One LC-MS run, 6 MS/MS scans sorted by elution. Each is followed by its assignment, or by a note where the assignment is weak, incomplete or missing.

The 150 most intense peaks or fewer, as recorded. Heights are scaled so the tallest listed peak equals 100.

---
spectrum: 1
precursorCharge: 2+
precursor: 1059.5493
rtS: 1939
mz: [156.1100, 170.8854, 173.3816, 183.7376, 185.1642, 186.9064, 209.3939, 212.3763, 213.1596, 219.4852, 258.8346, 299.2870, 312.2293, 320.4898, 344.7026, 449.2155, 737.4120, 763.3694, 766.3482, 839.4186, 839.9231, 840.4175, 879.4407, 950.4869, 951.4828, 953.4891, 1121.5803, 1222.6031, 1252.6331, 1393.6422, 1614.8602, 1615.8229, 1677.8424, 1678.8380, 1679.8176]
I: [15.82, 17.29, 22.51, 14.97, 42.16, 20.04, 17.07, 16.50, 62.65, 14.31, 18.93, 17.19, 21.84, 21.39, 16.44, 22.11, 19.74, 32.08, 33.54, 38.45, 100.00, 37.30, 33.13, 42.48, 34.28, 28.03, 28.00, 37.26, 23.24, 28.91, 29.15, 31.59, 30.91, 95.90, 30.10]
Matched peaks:
- 185.1642: a2
- 213.1596: b2
- 312.2293: b3
- 449.2155: y4
- 766.3482: y7
- 839.4186: y17 2+
- 879.4407: y8
- 950.4869: y9
- 951.4828: y9 M+1
- 953.4891: y19 2+
- 1677.8424: y17
ID: VIVEPTSGNTGIALAM(+15.99)VC(+57.02)AAK, probable, 90%
Matched intensity: 36%; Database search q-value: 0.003; Order taken from the database: V1-I2, P5-I12, A15-V17, C18-K21

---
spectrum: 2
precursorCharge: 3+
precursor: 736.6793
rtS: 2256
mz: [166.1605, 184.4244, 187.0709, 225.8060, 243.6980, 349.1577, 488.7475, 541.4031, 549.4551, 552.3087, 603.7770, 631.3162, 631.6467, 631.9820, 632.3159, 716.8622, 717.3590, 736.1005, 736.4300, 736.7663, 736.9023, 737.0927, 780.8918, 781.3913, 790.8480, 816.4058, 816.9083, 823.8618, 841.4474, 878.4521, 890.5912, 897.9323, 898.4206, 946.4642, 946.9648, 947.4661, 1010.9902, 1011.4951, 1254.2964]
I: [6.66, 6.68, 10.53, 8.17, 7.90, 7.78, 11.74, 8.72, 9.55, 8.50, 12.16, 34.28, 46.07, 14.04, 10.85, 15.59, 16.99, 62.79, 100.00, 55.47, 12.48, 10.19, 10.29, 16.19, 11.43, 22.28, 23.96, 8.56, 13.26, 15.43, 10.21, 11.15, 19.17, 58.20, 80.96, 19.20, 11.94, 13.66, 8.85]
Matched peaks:
- 187.0709: b2
- 488.7475: y8 2+
- 603.7770: y10 2+
- 631.3162: y16 3+
- 631.6467: y16 3+ M+1
- 631.9820: y16 3+ M+2
- 632.3159: y16 3+ M+3
- 716.8622: y12 2+
- 717.3590: y12 2+ M+1
- 780.8918: y13 2+
- 781.3913: y13 2+ M+1
- 816.4058: y14 2+
- 816.9083: y14 2+ M+1
- 897.9323: y15 2+
- 946.4642: y16 2+
- 946.9648: y16 2+ M+1
- 947.4661: y16 2+ M+2
- 1010.9902: y17 2+
- 1011.4951: y17 2+ M+1
ID: GEEPYAQLIDDVTRDDQSR isolated at M+1, probable, 90%
Matched intensity: 53%; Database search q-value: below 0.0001; Order taken from the database: G1-E2, V12-R19

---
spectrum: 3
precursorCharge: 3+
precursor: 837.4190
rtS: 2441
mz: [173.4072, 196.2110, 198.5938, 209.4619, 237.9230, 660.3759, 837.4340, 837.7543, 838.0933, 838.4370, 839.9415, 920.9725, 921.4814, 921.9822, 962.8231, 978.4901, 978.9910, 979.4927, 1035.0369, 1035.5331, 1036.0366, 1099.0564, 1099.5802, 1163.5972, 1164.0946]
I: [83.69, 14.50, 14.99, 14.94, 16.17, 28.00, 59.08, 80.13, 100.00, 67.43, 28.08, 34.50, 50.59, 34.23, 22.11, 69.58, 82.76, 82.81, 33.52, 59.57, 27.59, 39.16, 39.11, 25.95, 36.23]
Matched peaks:
- 660.3759: y10 2+
- 920.9725: y15 2+
- 921.4814: y15 2+ M+1
- 921.9822: y15 2+ M+2
- 978.4901: y16 2+
- 978.9910: y16 2+ M+1
- 979.4927: y16 2+ M+2
- 1035.0369: y17 2+
- 1035.5331: y17 2+ M+1
- 1036.0366: y17 2+ M+2
- 1099.0564: y18 2+
- 1163.5972: y19 2+
- 1164.0946: y19 2+ M+1
ID: SPEQIDYAATDVLYLEELERR, probable, 90%
Matched intensity: 53%; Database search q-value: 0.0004; Order taken from the database: S1-P2, Y7-D11, V12-R21

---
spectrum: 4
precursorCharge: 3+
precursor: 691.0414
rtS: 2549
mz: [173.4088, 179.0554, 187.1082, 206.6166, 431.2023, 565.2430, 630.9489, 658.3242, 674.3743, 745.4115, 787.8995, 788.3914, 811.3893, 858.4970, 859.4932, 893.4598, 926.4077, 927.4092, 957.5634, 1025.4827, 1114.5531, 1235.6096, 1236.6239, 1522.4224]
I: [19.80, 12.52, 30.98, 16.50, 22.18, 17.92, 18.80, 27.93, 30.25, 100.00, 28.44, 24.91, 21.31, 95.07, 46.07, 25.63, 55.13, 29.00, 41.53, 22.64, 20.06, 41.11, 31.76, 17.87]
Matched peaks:
- 658.3242: b6
- 674.3743: y6
- 745.4115: y7
- 858.4970: y8
- 859.4932: y8 M+1
- 957.5634: y9
- 1114.5531: b11
ID: LQDMAVLTGGQVIAEEVGLK, probable, 90%
Matched intensity: 45%; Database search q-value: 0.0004; Order taken from the database: L1-V6, L7-Q11, E15-K20

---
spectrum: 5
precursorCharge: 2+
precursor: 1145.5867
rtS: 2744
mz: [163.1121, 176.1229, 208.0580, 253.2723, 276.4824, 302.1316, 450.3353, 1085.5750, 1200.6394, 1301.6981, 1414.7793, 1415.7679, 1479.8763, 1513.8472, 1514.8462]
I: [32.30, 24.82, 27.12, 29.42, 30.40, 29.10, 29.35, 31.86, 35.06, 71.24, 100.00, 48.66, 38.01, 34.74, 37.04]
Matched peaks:
- 1200.6394: y12
- 1301.6981: y13
- 1414.7793: y14
- 1513.8472: y15
- 1514.8462: y15 M+1
ID: AMLQDM(+15.99)AVLTGGQ(+0.98)VIAEEVGLK, unlikely, 30%; alternatively AM(+15.99)LQDMAVLTGGQ(+0.98)VIAEEVGLK, unlikely, 25%
The fragments leave the site open.

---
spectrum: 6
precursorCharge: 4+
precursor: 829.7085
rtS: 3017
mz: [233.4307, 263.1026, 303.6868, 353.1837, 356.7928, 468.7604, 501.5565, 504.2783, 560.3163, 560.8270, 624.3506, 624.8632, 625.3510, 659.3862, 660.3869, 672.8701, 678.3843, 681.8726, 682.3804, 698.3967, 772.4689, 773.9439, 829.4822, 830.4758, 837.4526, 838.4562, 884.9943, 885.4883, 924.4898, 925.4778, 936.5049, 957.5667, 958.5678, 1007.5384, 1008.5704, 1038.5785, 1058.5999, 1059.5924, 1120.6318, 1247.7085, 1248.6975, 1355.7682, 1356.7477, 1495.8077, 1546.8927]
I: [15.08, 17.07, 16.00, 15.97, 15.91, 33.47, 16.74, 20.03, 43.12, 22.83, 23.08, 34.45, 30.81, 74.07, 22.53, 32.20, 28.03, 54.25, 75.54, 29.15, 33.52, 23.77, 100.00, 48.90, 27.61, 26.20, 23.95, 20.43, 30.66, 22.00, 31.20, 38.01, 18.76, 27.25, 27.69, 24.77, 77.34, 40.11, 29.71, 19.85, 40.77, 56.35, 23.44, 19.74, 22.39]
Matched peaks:
- 353.1837: b3-NH3
- 560.3163: y5
- 659.3862: y6
- 660.3869: y6 M+1
- 678.3843: y13 2+
- 772.4689: y7
- 837.4526: b8
- 838.4562: b8 M+1
- 884.9943: y17 2+
- 885.4883: y17 2+ M+1
- 936.5049: b9
- 957.5667: y9
- 958.5678: y9 M+1
- 1007.5384: b10
- 1058.5999: y10
- 1120.6318: b11
- 1355.7682: y13
- 1546.8927: b16
ID: QLQVGDPVVAIGNALALQGDPTVTQGIVSALNR isolated at M+1, probable, 90%
Matched intensity: 42%; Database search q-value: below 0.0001; Order taken from the database: Q1-V8, G12-A16, L17-D20, P21-V23, Q25-G26, S29-R33

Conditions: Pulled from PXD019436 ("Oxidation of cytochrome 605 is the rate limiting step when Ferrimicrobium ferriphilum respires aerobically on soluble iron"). Sampled organism(s): Ferrimicrobium acidiphilum DSM 19497. The sample: strain: DSM 19497; material: cells. The enzyme used for digestion was trypsin. Spectra were recorded on Orbitrap Fusion using HCD fragmentation.